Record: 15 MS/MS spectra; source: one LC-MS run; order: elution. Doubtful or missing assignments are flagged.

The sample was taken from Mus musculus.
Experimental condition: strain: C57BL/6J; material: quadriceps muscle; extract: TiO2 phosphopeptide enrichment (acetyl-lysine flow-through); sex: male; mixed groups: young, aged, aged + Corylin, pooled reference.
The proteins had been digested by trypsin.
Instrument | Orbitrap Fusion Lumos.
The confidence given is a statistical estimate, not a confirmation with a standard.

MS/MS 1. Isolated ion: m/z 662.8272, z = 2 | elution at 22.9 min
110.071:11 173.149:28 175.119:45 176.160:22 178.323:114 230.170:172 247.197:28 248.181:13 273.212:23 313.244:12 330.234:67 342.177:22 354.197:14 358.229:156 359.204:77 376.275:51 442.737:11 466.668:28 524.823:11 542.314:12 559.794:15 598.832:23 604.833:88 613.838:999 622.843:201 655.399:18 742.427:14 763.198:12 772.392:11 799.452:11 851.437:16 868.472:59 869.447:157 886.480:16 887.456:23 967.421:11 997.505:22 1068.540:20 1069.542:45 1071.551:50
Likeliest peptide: (+229.16)-QPSLSGS(+79.97)PSR
Confidence: very strong, 98%
Fragment assignments: 175.12 -> y1, 359.20 -> y3, 967.42 -> y9, 358.23 -> b1, 542.31 -> b3, 655.40 -> b4, 742.43 -> b5, 799.45 -> b6, 342.18 -> y3-NH3, 772.39 -> y8-H3PO4, 869.45 -> y9-H3PO4, 868.47 -> b7-H3PO4, 330.23 -> a1, 613.84 -> precursor-H3PO4^2, 230.17 -> whole tag

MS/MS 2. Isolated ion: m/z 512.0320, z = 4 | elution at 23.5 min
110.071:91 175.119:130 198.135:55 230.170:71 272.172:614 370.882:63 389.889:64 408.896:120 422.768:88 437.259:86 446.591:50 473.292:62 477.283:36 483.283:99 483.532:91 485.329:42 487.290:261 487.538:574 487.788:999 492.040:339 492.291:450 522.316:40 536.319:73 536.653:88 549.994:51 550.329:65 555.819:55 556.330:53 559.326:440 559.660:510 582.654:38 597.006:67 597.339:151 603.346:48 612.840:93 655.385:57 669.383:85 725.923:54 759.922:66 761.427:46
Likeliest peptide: (+229.16)-GAK(+229.16)EEHGGLIRS(+79.97)PR
Confidence: very strong, 99%
Fragment assignments: 175.12 -> y1, 272.17 -> y2, 422.77 -> b4^2, 487.29 -> b5^2, 555.82 -> b6^2, 370.88 -> b6^3, 389.89 -> b7^3, 612.84 -> b8^2, 408.90 -> b8^3, 669.38 -> b9^2, 446.59 -> b9^3, 725.92 -> b10^2, 536.32 -> b11^3, 487.79 -> y9-H3PO4^2, 487.54 -> precursor-H3PO4^4, 110.07 -> imm H, 230.17 -> whole tag, 536.65 -> b11^3 13C

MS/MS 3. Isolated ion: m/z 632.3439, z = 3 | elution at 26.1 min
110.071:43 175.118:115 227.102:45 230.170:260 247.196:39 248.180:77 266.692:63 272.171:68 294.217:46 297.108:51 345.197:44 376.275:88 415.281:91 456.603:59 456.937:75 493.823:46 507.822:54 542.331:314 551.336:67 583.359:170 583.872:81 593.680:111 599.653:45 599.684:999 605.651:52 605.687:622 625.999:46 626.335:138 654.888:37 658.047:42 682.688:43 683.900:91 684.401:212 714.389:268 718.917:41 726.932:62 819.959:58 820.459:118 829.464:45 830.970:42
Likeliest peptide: (+229.16)-K(+229.16)LEGQS(+79.97)PQQVSR
Confidence: very strong, 99%
Fragment assignments: 175.12 -> y1, 714.39 -> y6, 294.22 -> b1^2, 415.28 -> b3^2, 507.82 -> b5^2, 542.33 -> b6-H3PO4^2, 654.89 -> b8-H3PO4^2, 718.92 -> b9-H3PO4^2, 599.68 -> precursor-H3PO4^3, 626.34 -> precursor-H2O^3, 230.17 -> whole tag

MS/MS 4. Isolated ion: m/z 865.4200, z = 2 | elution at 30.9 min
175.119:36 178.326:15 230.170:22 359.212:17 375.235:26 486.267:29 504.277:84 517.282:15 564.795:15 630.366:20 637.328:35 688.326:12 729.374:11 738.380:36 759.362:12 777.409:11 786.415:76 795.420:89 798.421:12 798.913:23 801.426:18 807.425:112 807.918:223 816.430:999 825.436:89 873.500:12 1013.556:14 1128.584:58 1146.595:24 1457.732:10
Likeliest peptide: (+229.16)-ESALSRAS(+79.97)DESLR
Confidence: very strong, 99%
Fragment assignments: 175.12 -> y1, 375.24 -> y3, 504.28 -> y4, 359.21 -> b1, 517.28 -> b3, 630.37 -> b4, 873.50 -> b6, 486.27 -> y4-H2O, 688.33 -> y6-H3PO4, 759.36 -> y7-H3PO4, 637.33 -> y12-H3PO4^2, 1013.56 -> b8-H3PO4, 1128.58 -> b9-H3PO4, 564.80 -> b9-H3PO4^2, 1457.73 -> b12-H3PO4, 729.37 -> b12-H3PO4^2, 816.43 -> precursor-H3PO4^2, 230.17 -> whole tag

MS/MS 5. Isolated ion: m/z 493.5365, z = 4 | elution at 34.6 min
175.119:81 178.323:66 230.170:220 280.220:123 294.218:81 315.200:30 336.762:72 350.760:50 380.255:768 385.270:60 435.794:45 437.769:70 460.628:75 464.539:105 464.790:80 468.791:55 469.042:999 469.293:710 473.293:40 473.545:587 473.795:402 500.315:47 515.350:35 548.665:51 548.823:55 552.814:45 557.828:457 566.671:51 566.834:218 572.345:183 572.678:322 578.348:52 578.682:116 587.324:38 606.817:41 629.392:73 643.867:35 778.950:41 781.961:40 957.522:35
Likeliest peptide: (+229.16)-K(+229.16)IS(+79.97)TEDINK(+229.16)R
Confidence: very strong, 98%
Fragment assignments: 175.12 -> y1, 380.26 -> y4^2, 437.77 -> y5^2, 552.81 -> y7^2, 294.22 -> b1^2, 350.76 -> b2^2, 606.82 -> b6^2, 515.35 -> y2-NH3, 629.39 -> y3-NH3, 315.20 -> y3-NH3^2, 587.32 -> y8-H3PO4^2, 643.87 -> y9-H3PO4^2, 385.27 -> b3-H3PO4^2, 435.79 -> b4-H3PO4^2, 500.32 -> b5-H3PO4^2, 557.83 -> b6-H3PO4^2, 469.04 -> precursor-H3PO4^4, 230.17 -> whole tag, 469.29 -> precursor-H3PO4^4 13C

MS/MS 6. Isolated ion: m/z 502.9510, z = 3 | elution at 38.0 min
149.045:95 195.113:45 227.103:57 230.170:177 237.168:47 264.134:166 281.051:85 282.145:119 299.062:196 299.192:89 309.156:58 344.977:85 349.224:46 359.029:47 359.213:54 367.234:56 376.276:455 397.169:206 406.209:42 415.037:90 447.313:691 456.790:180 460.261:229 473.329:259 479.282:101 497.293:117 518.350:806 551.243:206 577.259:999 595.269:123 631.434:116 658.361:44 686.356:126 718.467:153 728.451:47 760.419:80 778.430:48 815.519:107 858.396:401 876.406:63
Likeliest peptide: (+229.16)-S(+79.97)PTPPSIAAK(+229.16)
Confidence: very strong, 99%
Fragment assignments: 376.28 -> y1, 447.31 -> y2, 518.35 -> y3, 631.43 -> y4, 718.47 -> y5, 815.52 -> y6, 456.79 -> y7^2, 397.17 -> b1, 595.27 -> b3, 876.41 -> b6, 497.29 -> b3-H3PO4, 577.26 -> b3-H2O, 778.43 -> b6-H3PO4, 858.40 -> b6-H2O, 195.11 -> internal PP, 264.13 -> internal PPS-H2O, 282.15 -> internal PPS, 230.17 -> whole tag

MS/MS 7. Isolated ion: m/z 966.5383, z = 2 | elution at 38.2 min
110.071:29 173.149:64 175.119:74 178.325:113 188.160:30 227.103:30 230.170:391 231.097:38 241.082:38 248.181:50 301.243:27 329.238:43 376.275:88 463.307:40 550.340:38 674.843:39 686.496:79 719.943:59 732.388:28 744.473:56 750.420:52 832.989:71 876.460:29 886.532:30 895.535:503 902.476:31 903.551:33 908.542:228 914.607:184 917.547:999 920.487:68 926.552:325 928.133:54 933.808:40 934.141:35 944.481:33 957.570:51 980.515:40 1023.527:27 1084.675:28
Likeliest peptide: (+229.16)-VK(+229.16)IDTS(+79.97)AESSK(+229.16)
Confidence: moderate, 70%
Also possible: (+229.16)-VK(+229.16)IDT(+79.97)SAESSK(+229.16) (very weak, 30%)
Too few site-determining ions to place the modification firmly.
Fragment assignments for the leading candidate: 376.28 -> y1, 463.31 -> y2, 550.34 -> y3, 750.42 -> y5, 329.24 -> b1, 686.50 -> b2, 914.61 -> b4, 920.49 -> y7-H3PO4, 1084.68 -> b6-H3PO4, 301.24 -> a1, 917.55 -> precursor-H3PO4^2, 230.17 -> whole tag

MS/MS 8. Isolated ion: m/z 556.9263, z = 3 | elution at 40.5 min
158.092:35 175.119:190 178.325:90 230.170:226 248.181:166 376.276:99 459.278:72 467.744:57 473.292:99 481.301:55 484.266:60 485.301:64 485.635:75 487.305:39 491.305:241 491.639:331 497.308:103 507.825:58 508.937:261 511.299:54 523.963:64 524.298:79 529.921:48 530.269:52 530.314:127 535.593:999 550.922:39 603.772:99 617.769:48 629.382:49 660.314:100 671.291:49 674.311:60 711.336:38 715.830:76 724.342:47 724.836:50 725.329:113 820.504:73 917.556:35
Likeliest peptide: (+229.16)-TQAVC(+45.99)RGY(+79.97)LM(+15.99)R
Confidence: strong, 90%
Fragment assignments: 175.12 -> y1, 459.28 -> b2, 530.31 -> b3, 629.38 -> b4, 467.74 -> b6^2, 617.77 -> b8^2, 674.31 -> b9^2, 158.09 -> y1-NH3, 671.29 -> y5-CH4SO, 535.59 -> precursor-CH4SO^3, 550.92 -> precursor-H2O^3, 230.17 -> whole tag

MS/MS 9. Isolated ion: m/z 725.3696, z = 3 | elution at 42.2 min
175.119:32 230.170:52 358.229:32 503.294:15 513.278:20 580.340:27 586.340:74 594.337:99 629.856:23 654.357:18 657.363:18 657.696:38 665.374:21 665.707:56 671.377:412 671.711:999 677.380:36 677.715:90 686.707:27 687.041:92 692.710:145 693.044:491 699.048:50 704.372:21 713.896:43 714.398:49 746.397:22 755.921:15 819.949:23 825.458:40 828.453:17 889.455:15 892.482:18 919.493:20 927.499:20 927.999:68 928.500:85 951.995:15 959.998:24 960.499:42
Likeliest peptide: (+229.16)-QLDEK(+229.16)DAM(+15.99)VS(+79.97)QLSR
Confidence: strong, 95%
Fragment assignments: 175.12 -> y1, 503.29 -> y4, 358.23 -> b1, 586.34 -> b3, 594.34 -> b6^2, 629.86 -> b7^2, 671.38 -> y6-H3PO4, 889.46 -> y8-H3PO4, 692.71 -> precursor-H3PO4^3, 230.17 -> whole tag

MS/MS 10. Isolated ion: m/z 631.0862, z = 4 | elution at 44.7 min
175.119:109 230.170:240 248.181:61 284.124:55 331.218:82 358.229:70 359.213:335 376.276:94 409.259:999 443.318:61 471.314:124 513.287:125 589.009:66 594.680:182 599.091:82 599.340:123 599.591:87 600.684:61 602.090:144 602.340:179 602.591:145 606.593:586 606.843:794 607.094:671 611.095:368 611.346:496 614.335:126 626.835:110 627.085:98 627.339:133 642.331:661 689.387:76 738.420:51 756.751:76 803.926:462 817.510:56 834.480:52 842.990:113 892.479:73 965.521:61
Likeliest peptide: (+229.16)-EPGEPPLFSRPST(+79.97)PK(+229.16)TSR
Confidence: moderate, 65%
Also possible: (+229.16)-EPGEPPLFS(+79.97)RPSTPK(+229.16)TSR (very weak, 10%); (+229.16)-EPGEPPLFSRPS(+79.97)TPK(+229.16)TSR (very weak, 10%)
Too few site-determining ions to place the modification firmly.
Fragment assignments for the leading candidate: 175.12 -> y1, 817.51 -> y5, 409.26 -> y5^2, 627.34 -> y14^3, 359.21 -> b1, 513.29 -> b3, 642.33 -> b4, 842.99 -> y13-H3PO4^2, 803.93 -> b13-H3PO4^2, 331.22 -> a1, 614.34 -> a4, 606.59 -> precursor-H3PO4^4, 626.84 -> precursor-NH3^4, 284.12 -> internal PGE, 230.17 -> whole tag, 606.84 -> precursor-H3PO4^4 13C, 607.09 -> precursor-H3PO4^4 13C2, 627.09 -> precursor-NH3^4 13C

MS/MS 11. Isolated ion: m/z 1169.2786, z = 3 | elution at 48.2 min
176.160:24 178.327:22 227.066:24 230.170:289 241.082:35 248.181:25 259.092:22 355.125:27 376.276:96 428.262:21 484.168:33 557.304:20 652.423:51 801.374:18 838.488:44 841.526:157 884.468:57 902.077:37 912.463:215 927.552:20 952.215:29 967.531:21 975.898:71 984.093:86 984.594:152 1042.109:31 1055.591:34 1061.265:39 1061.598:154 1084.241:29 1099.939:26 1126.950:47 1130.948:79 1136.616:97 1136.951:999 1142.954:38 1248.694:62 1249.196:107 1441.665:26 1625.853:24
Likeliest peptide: (+42.01)-S(+79.97)DQEAK(+229.16)PSTEDLGDK(+229.16)K(+229.16)EGEYIK(+229.16)
Confidence: very strong, 99%
Fragment assignments: 376.28 -> y1, 652.42 -> y3, 838.49 -> y5, 967.53 -> y6, 841.53 -> y8^2, 927.55 -> y10^2, 984.09 -> y11^2, 1248.69 -> y16^2, 1061.27 -> y20^3, 227.07 -> b2-H3PO4, 355.13 -> b3-H3PO4, 484.17 -> b4-H3PO4, 912.46 -> b6-H3PO4, 1441.67 -> b11-H3PO4, 1136.62 -> precursor-H3PO4^3, 230.17 -> whole tag, 984.59 -> y11^2 13C, 1249.20 -> y16^2 13C

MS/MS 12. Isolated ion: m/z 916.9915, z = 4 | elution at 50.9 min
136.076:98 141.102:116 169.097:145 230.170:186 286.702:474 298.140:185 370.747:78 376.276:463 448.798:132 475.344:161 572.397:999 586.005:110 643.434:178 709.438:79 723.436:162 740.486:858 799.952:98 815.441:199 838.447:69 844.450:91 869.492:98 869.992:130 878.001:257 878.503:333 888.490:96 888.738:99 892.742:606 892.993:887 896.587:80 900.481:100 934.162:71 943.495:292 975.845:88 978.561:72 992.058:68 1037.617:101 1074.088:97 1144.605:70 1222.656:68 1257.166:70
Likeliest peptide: (+229.16)-RRGPARPSLPGAPPDEVYLSDS(+79.97)PAEPAPVK(+229.16)
Confidence: moderate, 65%
Also possible: (+229.16)-RRGPARPSLPGAPPDEVYLS(+79.97)DSPAEPAPVK(+229.16) (very weak, 20%); another sequence or form (very weak, 15%)
Too few site-determining ions to place the modification firmly.
Fragment assignments for the leading candidate: 376.28 -> y1, 475.34 -> y2, 572.40 -> y3, 286.70 -> y3^2, 643.43 -> y4, 740.49 -> y5, 370.75 -> y5^2, 1037.62 -> y8, 723.44 -> b12^2, 878.00 -> b15^2, 992.06 -> b17^2, 869.49 -> b15-NH3^2, 1222.66 -> b21-NH3^2, 141.10 -> internal PA-CO, 169.10 -> internal PA, 298.14 -> internal PAE, 136.08 -> imm Y, 230.17 -> whole tag, 869.99 -> b15-NH3^2 13C, 878.50 -> b15^2 13C

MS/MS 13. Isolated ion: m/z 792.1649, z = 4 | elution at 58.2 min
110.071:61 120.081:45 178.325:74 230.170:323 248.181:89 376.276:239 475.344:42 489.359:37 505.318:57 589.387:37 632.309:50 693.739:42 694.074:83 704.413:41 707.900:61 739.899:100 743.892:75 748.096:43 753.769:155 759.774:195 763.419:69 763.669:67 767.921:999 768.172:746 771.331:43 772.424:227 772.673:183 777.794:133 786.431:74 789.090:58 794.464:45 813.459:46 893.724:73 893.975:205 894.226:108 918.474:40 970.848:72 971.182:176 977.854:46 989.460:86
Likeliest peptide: (+229.16)-GTEDELDK(+229.16)Y(+79.97)SEALK(+229.16)DAQEK(+229.16)
Confidence: moderate, 70%
Also possible: (+229.16)-GTEDELDK(+229.16)YS(+79.97)EALK(+229.16)DAQEK(+229.16) (very weak, 20%)
Too few site-determining ions to place the modification firmly.
Fragment assignments for the leading candidate: 376.28 -> y1, 505.32 -> y2, 704.41 -> y4, 632.31 -> b4, 989.46 -> b7, 230.17 -> whole tag

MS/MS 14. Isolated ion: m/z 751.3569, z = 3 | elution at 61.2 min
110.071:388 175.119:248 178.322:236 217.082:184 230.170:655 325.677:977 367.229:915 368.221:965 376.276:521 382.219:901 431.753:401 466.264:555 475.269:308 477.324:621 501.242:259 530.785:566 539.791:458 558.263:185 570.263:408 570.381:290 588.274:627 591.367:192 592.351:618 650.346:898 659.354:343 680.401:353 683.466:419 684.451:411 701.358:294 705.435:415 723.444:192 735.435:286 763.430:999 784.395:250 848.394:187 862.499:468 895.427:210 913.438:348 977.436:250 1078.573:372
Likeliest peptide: (+229.16)-HPEGIVSEVEM(+15.99)LSS(+79.97)QER
Confidence: strong, 90%
Also possible: (+229.16)-HPEGIVSEVEM(+15.99)LS(+79.97)SQER (very weak, 5%)
Too few site-determining ions to place the modification firmly.
Fragment assignments for the leading candidate: 175.12 -> y1, 367.23 -> b1, 650.35 -> b4, 325.68 -> b4^2, 763.43 -> b5, 382.22 -> b5^2, 862.50 -> b6, 431.75 -> b6^2, 475.27 -> b7^2, 1078.57 -> b8, 539.79 -> b8^2, 501.24 -> y4-H3PO4, 588.27 -> y5-H3PO4, 701.36 -> y6-H3PO4, 848.39 -> y7-H3PO4, 977.44 -> y8-H3PO4, 466.26 -> b7-H2O^2, 530.79 -> b8-H2O^2, 735.44 -> a5, 217.08 -> internal SE, 110.07 -> imm H, 230.17 -> whole tag

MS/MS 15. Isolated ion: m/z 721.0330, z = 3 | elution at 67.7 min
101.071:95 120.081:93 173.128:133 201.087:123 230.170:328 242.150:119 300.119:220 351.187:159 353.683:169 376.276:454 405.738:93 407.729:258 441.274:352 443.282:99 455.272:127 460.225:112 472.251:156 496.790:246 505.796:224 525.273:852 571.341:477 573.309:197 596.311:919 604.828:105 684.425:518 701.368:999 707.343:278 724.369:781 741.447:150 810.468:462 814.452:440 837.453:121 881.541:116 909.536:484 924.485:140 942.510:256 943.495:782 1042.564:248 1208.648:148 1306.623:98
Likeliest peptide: (+229.16)-VNQIGS(+79.97)VTESLQAC(+45.99)K(+229.16)
Confidence: weak, 50%
Also possible: (+229.16)-VNQIGS(+79.97)VTESIQAC(+45.99)K(+229.16) (weak, 50%)
Mass alone cannot separate the I and L versions.
Fragment assignments for the leading candidate: 376.28 -> y1, 525.27 -> y2, 596.31 -> y3, 724.37 -> y4, 837.45 -> y5, 924.49 -> y6, 443.28 -> b2, 571.34 -> b3, 684.43 -> b4, 741.45 -> b5, 707.34 -> y4-NH3, 810.47 -> b6-H3PO4, 909.54 -> b7-H3PO4, 1306.62 -> b10-H2O, 242.15 -> internal QI, 101.07 -> imm Q, 230.17 -> whole tag